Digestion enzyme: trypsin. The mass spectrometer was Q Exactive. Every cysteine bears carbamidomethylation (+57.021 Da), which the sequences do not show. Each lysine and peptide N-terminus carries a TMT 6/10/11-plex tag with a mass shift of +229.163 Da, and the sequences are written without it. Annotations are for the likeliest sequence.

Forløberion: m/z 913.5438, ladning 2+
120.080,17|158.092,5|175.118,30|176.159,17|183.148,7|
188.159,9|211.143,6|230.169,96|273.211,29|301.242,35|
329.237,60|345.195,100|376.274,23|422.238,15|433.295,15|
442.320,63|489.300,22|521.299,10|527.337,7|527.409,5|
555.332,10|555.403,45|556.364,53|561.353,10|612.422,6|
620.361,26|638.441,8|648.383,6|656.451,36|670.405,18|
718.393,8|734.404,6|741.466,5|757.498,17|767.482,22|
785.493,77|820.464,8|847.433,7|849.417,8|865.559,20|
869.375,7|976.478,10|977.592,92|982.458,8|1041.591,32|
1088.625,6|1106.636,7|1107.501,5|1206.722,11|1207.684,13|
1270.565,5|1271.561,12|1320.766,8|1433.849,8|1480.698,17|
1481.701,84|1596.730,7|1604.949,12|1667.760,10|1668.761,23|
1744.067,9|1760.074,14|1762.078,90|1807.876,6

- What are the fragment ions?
  y1 at 376.274, y3 at 620.361, y4 at 734.404, y7 at 1041.591, y7^2 at 521.299, b1 at 329.237, b2 at 442.320, b3 at 555.403, b4 at 656.451, b5 at 785.493, b9 at 1206.722, y3-CH4SO at 556.364, y4-CH4SO at 670.405, y7-CH4SO at 977.592, y7-CH4SO^2 at 489.300, y8-CH4SO at 1106.636, y9-CH4SO at 1207.684, y10-CH4SO at 1320.766, y11-CH4SO at 1433.849, b4-H2O at 638.441, b5-H2O at 767.482, a1 at 301.242, a3 at 527.409, a5 at 757.498, internal PPLN at 422.238, cleaved tag at 230.169

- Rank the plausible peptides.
  VLLTEPPLNPM(ox)K, 0.99

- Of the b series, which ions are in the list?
  b1, b2, b3, b4, b5 and b9.

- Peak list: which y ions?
  y1, y3, y4 and y7.

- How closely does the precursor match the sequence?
  The calculated m/z equals 913.5467; accordingly, the error equals -3.2 ppm.

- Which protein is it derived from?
  Uncharacterized protein (NEMVEDRAFT_v1g186733, A7S7W1), residues 107 to 118.